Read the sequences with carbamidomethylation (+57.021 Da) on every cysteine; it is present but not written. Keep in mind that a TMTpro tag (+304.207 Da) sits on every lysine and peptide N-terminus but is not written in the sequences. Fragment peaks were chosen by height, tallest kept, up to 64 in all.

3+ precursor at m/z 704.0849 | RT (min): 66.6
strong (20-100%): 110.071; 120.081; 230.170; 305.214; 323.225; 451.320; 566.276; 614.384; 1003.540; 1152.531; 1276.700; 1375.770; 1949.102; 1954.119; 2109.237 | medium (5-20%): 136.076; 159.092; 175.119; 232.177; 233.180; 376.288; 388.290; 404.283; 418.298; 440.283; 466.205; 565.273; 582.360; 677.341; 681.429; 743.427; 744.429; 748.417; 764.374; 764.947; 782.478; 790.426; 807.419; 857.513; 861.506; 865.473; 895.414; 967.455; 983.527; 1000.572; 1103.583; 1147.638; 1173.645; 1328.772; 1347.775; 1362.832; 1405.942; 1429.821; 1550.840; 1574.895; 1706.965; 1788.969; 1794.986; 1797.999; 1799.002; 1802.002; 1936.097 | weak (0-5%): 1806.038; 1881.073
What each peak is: 451.320 is y1 +K, 582.360 is y2 +M, 681.429 is y3 +V, 782.478 is y4 +T, 1706.965 is y9, 404.283 is b1 +V, 1328.772 is b6, 1429.821 is b7 +T, 764.947 is b8 2+ +V, 376.288 is a1, 136.076 is imm. Y, 305.214 is intact tag
Proposed peptide: VAKEYETVMK (secure, 99%)
Mods: only the fixed ones; Elemental formula: C77[13C]21H163N15[15N]6O26S; Calculated monoisotopic mass: 2109.2325 Da; Precursor error: +0.2 ppm; Explained intensity: 18%; Backbone bonds with an ion: 5 of 9; Protein: Cleavage stimulation factor subunit 3 (Cstf3, F1M4W7); Position in protein: 219-228; Taxon: Rattus norvegicus; Measured neutral mass: 2109.233 Da

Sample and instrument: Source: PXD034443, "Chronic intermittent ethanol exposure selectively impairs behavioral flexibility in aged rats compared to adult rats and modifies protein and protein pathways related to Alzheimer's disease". The analysed material came from Rattus norvegicus. Sample conditions: material: hippocampus; time: young adult (8 weeks old at start); tmt mix: ethanol gavage and water gavage rats; fraction: 19. The peptides result from digestion with trypsin. What were the spectra measured on? Q Exactive HF.